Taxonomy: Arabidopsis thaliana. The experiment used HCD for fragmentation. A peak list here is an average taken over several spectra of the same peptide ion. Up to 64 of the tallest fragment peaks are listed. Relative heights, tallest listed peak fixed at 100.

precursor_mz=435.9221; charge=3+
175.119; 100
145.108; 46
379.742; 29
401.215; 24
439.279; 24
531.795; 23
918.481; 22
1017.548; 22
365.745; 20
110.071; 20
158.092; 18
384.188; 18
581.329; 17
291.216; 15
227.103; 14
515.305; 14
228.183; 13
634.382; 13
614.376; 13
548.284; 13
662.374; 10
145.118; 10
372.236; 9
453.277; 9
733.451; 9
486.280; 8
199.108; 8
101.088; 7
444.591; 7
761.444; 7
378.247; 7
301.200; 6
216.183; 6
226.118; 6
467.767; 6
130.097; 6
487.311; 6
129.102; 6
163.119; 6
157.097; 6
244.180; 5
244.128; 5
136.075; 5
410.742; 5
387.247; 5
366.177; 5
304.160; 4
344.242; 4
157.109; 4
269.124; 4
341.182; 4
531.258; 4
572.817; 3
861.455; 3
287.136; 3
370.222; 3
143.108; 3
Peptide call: [+144.1021]-VGANK[+144.1021]FPER
Match probability: 99%
PTMs: an iTRAQ 4-plex tag on the N-terminus and an iTRAQ 4-plex tag on K5
Explained intensity: 56%
Bond coverage: 8 of 8
Fragment matches: y1 (175.119); whole tag (145.108); b5++ (379.742); y3 (401.215); y8++ (531.795); y1-NH3 (158.092); y3-NH3 (384.188); PE internal (227.103); GANK[+144.1021] internal (515.305); y4 (548.284); b3 (372.236); b6++ (453.277); b4 (486.280); PE-CO internal (199.108); b2 (301.200); a1 (216.183); y6++ (467.767); b1 (244.180); y5++ (410.742); NK[+144.1021] internal (387.247); y2 (304.160); a3 (344.242); y1-H2O (157.109); y4-NH3 (531.258); y2-NH3 (287.136)